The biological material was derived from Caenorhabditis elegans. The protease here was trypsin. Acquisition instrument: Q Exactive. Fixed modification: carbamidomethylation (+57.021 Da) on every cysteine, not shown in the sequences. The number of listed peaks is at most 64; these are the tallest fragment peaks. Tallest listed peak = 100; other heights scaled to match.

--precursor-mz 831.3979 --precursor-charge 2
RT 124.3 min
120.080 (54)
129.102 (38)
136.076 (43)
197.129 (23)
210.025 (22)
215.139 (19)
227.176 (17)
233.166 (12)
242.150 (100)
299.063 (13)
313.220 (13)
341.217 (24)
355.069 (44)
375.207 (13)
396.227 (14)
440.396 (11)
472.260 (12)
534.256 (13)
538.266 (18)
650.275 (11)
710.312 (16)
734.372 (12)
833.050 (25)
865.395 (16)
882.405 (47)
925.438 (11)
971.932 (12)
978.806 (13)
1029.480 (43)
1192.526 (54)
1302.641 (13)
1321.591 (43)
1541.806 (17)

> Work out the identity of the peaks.
| m/z | ion |
|---|---|
| 375.21 | y3 |
| 538.27 | y4 |
| 710.31 | y6 |
| 882.41 | y8 |
| 1029.48 | y9 |
| 1192.53 | y10 |
| 1321.59 | y11 |
| 242.15 | b3 |
| 341.22 | b4 |
| 129.10 | y1-H2O |
| 313.22 | a4 |
| 120.08 | imm. F |
| 136.08 | imm. Y |

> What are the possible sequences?
AAVVEYFTAGDYMPK
Assignment confidence: 99%

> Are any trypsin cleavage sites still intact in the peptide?
No, none.

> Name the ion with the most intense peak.
m/z 242.150: b3, the first 3 residues (AAV), charge 1+.